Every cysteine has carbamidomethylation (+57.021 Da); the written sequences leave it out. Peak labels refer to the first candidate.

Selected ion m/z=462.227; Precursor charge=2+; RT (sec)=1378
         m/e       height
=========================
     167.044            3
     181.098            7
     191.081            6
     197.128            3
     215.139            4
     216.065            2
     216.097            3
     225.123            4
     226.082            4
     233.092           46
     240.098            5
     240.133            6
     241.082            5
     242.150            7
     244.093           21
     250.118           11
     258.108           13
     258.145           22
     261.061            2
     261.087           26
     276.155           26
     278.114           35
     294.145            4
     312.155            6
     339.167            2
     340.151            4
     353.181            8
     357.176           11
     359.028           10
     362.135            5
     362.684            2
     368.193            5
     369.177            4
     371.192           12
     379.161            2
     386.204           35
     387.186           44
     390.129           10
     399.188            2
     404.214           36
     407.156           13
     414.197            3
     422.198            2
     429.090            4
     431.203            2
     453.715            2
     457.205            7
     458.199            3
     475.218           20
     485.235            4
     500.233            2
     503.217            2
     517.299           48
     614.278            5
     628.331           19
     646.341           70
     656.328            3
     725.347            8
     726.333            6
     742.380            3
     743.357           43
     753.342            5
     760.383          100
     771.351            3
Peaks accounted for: 276.155 = y2, 404.214 = y3, 517.299 = y4, 646.341 = y5, 760.383 = y6, 278.114 = b2, 407.156 = b3, 258.145 = y2-H2O, 386.204 = y3-H2O, 387.186 = y3-NH3, 628.331 = y5-H2O, 742.380 = y6-H2O, 743.357 = y6-NH3, 261.087 = b2-NH3, 390.129 = b3-NH3, 503.217 = b4-NH3, 250.118 = a2, 379.161 = a3, 453.715 = prec-NH3 2+, 216.097 = int. NE-CO, 226.082 = int. NE-H2O, 240.098 = int. QE-H2O, 242.150 = int. IQ, 244.093 = int. NE, 258.108 = int. QE, 339.167 = int. NEI-H2O, 353.181 = int. EIQ-H2O, 357.176 = int. NEI, 371.192 = int. EIQ, 485.235 = int. NEIQ, 500.233 = int. EIQE
Best match: YNEIQEK (99%)
Elemental formula: C40H62N10O15 | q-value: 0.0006 | From protein: Superoxide dismutase [Fe] (sodB, O67470) | Protein positions: 40-46 | Neutral mass: 922.439 Da | Order not shown by the fragments: E6-K7

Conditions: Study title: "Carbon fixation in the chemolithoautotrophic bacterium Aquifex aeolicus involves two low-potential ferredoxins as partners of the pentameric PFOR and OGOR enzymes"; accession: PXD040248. The sample was taken from Aquifex aeolicus. Experimental condition: strain: VF5; material: cells; medium: SME mineral medium with thiosulfate under H2/CO2; time: late exponential phase; extract: total protein extract (5% SDS), S-Trap digestion. Protein cleavage by trypsin. Peptides were fragmented with HCD and the spectra were recorded on Q Exactive.